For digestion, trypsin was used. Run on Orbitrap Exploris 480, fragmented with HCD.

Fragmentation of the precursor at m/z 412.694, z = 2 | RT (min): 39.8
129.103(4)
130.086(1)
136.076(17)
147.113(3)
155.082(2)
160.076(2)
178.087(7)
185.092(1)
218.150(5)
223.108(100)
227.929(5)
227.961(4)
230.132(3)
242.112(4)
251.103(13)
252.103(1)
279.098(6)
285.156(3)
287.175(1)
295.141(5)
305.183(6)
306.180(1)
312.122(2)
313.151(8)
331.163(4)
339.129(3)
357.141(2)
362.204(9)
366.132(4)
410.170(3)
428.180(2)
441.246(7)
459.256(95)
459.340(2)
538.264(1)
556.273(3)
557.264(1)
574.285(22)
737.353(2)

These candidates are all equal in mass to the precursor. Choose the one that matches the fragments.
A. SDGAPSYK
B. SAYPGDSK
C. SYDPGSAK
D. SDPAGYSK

Answer: C (SYDPGSAK).

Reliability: confident
Peaks accounted for:
129.103,y1-H2O
130.086,y1-NH3
136.076,imm(Y)
147.113,y1
155.082,int(PG)
218.150,y2
223.108,a2
230.132,y5++
242.112,int(PGS)
251.103,b2
279.098,int(YD)
287.175,y3-H2O
305.183,y3
313.151,int(PGSA)
357.141,int(DPGS)
362.204,y4
366.132,b3
441.246,y5-H2O
459.256,y5
556.273,y6-H2O
557.264,y6-NH3
574.285,y6
737.353,y7